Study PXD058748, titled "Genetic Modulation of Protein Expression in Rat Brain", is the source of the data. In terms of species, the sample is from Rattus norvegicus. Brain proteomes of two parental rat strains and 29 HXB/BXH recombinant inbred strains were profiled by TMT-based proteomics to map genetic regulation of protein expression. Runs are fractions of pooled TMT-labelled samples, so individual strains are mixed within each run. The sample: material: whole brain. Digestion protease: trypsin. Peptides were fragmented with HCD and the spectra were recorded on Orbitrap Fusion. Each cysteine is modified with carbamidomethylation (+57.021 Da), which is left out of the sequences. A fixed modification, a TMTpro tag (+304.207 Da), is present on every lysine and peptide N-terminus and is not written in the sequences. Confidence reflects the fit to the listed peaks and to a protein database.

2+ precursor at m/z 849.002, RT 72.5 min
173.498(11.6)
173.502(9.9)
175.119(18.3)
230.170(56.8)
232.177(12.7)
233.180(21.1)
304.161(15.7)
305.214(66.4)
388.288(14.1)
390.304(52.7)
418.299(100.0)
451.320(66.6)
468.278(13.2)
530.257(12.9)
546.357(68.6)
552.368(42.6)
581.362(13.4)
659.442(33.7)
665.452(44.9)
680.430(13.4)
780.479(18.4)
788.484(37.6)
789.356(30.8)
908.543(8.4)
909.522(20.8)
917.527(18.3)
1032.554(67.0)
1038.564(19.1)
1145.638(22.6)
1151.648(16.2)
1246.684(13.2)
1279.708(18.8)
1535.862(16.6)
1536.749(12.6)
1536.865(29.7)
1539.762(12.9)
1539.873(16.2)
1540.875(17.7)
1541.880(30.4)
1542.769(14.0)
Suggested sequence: IQLEEDLTK - almost certain
Modified residues: only the fixed ones
Monoisotopic mass: 1695.9904 Da
Explained intensity: 64%
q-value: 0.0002
Protein: RCG34143 (Krt222, A6HIX3)
Neutral mass: 1695.989 Da
Interpreted peaks: 451.320 y1 +K, 552.368 y2 +T, 665.452 y3 +L, 780.479 y4 +D, 909.522 y5 +E, 1038.564 y6 +E, 1151.648 y7 +L, 1279.708 y8 +Q, 418.299 b1 +I, 546.357 b2 +Q, 659.442 b3 +L, 788.484 b4 +E, 917.527 b5 +E, 1032.554 b6 +D, 1145.638 b7 +L, 1246.684 b8 +T, 390.304 a1, 305.214 intact tag